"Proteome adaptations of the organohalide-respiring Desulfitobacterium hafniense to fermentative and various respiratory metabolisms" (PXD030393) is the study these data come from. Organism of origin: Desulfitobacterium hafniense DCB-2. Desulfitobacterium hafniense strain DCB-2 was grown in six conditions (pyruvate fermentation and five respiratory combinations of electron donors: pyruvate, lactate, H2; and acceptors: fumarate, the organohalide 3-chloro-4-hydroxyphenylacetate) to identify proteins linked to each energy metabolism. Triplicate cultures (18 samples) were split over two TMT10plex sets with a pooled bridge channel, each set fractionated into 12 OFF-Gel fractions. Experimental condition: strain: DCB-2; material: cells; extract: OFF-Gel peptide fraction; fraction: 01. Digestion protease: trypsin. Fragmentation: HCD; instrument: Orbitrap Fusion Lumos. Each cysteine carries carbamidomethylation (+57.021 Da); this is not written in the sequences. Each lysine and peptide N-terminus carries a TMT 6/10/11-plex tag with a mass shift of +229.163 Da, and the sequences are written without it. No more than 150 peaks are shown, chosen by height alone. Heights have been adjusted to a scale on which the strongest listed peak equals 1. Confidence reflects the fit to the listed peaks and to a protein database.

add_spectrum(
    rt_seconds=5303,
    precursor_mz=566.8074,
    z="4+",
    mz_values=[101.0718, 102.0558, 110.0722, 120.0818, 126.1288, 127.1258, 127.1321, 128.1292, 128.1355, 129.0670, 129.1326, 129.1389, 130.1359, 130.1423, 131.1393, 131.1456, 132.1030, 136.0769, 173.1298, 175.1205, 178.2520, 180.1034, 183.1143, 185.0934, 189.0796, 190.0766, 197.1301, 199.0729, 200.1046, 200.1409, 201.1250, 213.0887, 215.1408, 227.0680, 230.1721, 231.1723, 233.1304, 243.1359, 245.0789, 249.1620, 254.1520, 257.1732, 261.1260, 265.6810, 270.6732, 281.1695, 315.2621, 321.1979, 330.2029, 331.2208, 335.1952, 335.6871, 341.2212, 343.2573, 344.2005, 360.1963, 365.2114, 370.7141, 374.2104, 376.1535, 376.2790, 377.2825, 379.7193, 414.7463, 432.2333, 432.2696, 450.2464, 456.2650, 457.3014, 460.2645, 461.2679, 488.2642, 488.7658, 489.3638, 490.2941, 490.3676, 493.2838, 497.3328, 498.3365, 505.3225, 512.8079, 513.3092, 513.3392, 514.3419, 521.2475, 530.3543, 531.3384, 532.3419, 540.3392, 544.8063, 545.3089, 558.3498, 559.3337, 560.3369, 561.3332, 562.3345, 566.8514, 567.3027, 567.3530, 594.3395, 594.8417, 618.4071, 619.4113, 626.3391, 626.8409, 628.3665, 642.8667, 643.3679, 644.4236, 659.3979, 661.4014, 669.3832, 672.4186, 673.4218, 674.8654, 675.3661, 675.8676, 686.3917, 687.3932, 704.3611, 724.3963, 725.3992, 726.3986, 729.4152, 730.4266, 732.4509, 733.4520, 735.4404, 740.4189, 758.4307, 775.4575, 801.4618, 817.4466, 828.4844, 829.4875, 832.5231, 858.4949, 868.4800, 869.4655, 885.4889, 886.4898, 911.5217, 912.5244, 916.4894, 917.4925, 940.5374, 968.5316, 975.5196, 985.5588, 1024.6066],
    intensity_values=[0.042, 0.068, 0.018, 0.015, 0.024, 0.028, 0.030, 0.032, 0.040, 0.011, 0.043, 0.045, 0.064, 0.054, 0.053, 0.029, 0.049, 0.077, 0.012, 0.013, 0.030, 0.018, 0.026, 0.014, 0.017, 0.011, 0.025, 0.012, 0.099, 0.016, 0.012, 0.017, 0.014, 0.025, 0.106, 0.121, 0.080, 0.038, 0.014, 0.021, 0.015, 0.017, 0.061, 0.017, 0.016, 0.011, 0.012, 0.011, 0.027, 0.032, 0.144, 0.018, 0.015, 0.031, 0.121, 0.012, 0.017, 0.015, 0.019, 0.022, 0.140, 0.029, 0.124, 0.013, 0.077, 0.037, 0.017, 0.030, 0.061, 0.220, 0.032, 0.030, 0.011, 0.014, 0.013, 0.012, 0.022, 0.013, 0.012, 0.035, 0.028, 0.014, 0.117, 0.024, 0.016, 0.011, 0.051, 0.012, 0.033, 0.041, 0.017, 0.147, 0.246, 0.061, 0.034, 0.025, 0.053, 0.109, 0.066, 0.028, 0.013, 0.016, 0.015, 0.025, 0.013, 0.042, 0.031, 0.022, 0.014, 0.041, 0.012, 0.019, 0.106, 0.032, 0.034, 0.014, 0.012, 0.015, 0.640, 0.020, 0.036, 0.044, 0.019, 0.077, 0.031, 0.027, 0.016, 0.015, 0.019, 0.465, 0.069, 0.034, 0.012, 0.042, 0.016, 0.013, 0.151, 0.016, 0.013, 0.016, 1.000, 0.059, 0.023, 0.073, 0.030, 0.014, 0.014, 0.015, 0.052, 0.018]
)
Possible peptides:
* TEVLEDPYIM(ox)VTDHK	confident
Modified residues: oxidation on M10; Calculated monoisotopic mass: 2263.1812 Da; Explained intensity: 36%; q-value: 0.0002; Source protein: 60 kDa chaperonin (Dhaf_0740, B8FW18); Neutral mass: 2263.200 Da
Ion assignments: 102.0558 immonium E; 110.0722 immonium H; 126.1288 reporter ion; 127.1258 reporter ion; 127.1321 reporter ion; 128.1292 reporter ion; 128.1355 reporter ion; 129.1326 reporter ion; 129.1389 reporter ion; 130.1359 reporter ion; 130.1423 reporter ion; 131.1393 reporter ion; 131.1456 reporter ion; 136.0769 immonium Y; 230.1721 intact tag; 257.1732 y2²⁺; 331.2208 b1; 360.1963 int IM(ox)V; 365.2114 y4²⁺; 374.2104 int PYI; 376.1535 int DPY; 376.2790 y1; 377.2825 y1 M+1; 414.7463 y5²⁺; 432.2696 a2; 450.2464 y9³⁺; 456.2650 y6-CH4SO²⁺; 460.2645 b2; 461.2679 b2 M+1; 488.2642 y6²⁺; 488.7658 y6²⁺ M+1; 512.8079 y7-CH4SO²⁺; 513.3092 y7-CH4SO²⁺ M+1; 513.3392 y2; 514.3419 y2 M+1; 521.2475 int PYIM(ox); 531.3384 a3; 532.3419 a3 M+1; 544.8063 y7²⁺; 545.3089 y7²⁺ M+1; 559.3337 b3; 560.3369 b3 M+1; 594.3395 y8-CH4SO²⁺; 594.8417 y8-CH4SO²⁺ M+1; 626.3391 y8²⁺; 626.8409 y8²⁺ M+1; 628.3665 y3; 642.8667 y9-CH4SO²⁺; 643.3679 y9-CH4SO²⁺ M+1; 644.4236 a4; 672.4186 b4; 673.4218 b4 M+1; 674.8654 y9²⁺; 675.3661 y9²⁺ M+1; 675.8676 y9²⁺ M+2; 729.4152 y4; 801.4618 b5; 828.4844 y5; 829.4875 y5 M+1; 911.5217 y6-CH4SO; 912.5244 y6-CH4SO M+1; 916.4894 b6; 917.4925 b6 M+1; 975.5196 y6; 1024.6066 y7-CH4SO